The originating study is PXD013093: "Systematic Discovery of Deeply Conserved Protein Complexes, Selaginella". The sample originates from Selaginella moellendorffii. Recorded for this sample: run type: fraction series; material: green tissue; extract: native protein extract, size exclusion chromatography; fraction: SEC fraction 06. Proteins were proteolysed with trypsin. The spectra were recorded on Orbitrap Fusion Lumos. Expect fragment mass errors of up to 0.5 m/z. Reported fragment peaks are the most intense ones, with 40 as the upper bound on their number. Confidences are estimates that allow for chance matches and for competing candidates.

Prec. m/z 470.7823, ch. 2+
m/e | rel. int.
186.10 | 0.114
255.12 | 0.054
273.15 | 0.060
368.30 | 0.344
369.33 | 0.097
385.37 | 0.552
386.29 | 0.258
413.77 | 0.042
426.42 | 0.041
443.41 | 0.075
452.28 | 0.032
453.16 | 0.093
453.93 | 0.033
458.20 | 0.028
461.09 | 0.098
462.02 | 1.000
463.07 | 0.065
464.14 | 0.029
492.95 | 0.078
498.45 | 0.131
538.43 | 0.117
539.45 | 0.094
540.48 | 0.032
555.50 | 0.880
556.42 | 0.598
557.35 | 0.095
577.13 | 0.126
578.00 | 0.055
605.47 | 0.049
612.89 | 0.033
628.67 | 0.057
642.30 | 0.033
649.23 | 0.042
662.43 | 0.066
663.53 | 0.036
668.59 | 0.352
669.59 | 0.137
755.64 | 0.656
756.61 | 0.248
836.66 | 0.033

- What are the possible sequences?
  NASLGIPLR (99%)

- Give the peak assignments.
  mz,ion
385.37,y_3
498.45,y_4
555.50,y_5
668.59,y_6
755.64,y_7
413.77,y_8++
186.10,b_2
273.15,b_3
443.41,b_5
255.12,b_3-H2O
426.42,b_5-NH3
368.30,b_4-H2O or y_3-NH3
538.43,b_6-H2O or y_5-NH3
462.02,p-H2O++
669.59,y_6 M+1
756.61,y_7 M+1

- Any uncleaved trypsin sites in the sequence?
  Zero.

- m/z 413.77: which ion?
  The peak at m/z 413.77 belongs to y_8++, i.e. the last 8 residues (ASLGIPLR), charge 2+.